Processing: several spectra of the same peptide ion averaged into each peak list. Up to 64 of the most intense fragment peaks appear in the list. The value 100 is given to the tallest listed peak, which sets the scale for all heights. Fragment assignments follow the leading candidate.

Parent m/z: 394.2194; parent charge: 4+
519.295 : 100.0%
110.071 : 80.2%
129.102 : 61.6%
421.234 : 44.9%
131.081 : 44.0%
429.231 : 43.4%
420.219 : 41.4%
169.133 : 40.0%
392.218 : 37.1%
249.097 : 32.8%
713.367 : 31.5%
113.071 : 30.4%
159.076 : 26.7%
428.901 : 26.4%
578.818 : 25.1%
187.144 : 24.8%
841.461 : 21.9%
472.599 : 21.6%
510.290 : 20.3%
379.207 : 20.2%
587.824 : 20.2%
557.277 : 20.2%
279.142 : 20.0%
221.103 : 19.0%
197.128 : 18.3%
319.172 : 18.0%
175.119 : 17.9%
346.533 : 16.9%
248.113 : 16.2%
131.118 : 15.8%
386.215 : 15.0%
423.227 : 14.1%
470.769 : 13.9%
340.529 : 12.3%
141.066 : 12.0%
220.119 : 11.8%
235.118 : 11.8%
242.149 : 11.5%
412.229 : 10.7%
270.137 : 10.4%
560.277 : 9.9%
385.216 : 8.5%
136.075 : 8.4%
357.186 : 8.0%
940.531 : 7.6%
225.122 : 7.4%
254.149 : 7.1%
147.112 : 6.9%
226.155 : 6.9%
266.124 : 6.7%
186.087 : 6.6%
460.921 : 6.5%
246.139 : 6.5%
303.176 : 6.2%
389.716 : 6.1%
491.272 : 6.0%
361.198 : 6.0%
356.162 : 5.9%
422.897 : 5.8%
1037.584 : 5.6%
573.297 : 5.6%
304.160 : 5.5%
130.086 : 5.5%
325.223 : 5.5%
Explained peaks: {"519.30": "y10²⁺", "110.07": "H immonium", "421.23": "y8²⁺", "131.08": "a2", "420.22": "y4", "169.13": "internal PV-CO", "392.22": "y11³⁺", "713.37": "y7", "159.08": "b2", "578.82": "y11-H2O²⁺", "841.46": "y8", "472.60": "y13³⁺", "510.29": "y10-H2O²⁺", "379.21": "internal LQH", "587.82": "y11²⁺", "557.28": "y5", "279.14": "y5²⁺", "197.13": "internal PV", "319.17": "y3", "175.12": "y1", "346.53": "y10³⁺", "470.77": "y9²⁺", "141.07": "b2-H2O", "235.12": "internal HP", "242.15": "internal LQ", "412.23": "y8-H2O²⁺", "270.14": "y5-H2O²⁺", "357.19": "y7²⁺", "940.53": "y9", "254.15": "b3-H2O", "266.12": "internal QH", "389.72": "precursor-H2O⁴⁺", "1037.58": "y10", "325.22": "internal PVK"}
Rank 1: GTLQHPVKGVHTGSR
Estimated probability: 99%
Close rivals: none in contention
Modifications: none; Chemical formula: C67H112N24O20; Protein match: Small ribosomal subunit protein uS5 (rpsE, P0A7W1); Organism: Escherichia coli

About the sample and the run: Sample origin: Escherichia coli. Peptide fragmentation: HCD.